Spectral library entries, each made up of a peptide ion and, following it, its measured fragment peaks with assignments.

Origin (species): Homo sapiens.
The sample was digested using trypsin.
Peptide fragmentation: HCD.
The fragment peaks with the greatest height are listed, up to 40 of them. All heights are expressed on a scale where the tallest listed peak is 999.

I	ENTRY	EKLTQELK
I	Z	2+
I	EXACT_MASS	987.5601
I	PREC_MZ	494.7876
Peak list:
{129.102, 786} [y1-H2O]
{130.086, 127} [y1-NH3]
{147.113, 234} [y1]
{222.124, 161}
{230.114, 49} [internal TQ]
{240.134, 613} [b2-H2O]
{242.186, 41} [y2-H2O]
{258.108, 38} [internal QE]
{258.144, 46} [b2]
{260.197, 291} [y2]
{270.181, 36}
{335.207, 132}
{345.704, 50}
{353.218, 230} [b3-H2O]
{359.155, 72} [internal TQE]
{371.230, 195} [b3]
{389.239, 88} [y3]
{430.266, 144} [y7 2+]
{442.275, 32}
{454.266, 37} [b4-H2O]
{458.828, 36}
{472.236, 137}
{476.775, 100}
{476.838, 70}
{485.782, 866} [precursor-H2O 2+]
{499.285, 43} [y4-H2O]
{500.270, 57} [y4-NH3]
{517.297, 174} [y4]
{547.286, 47}
{565.300, 37}
{582.324, 41} [b5-H2O]
{585.326, 46}
{600.335, 51} [b5]
{618.345, 690} [y5]
{694.350, 34}
{711.366, 66} [b6-H2O]
{713.421, 78} [y6-H2O]
{729.375, 50} [b6]
{731.429, 999} [y6]
{824.450, 36} [b7-H2O]
$$$$
Reliability: almost certain, 98%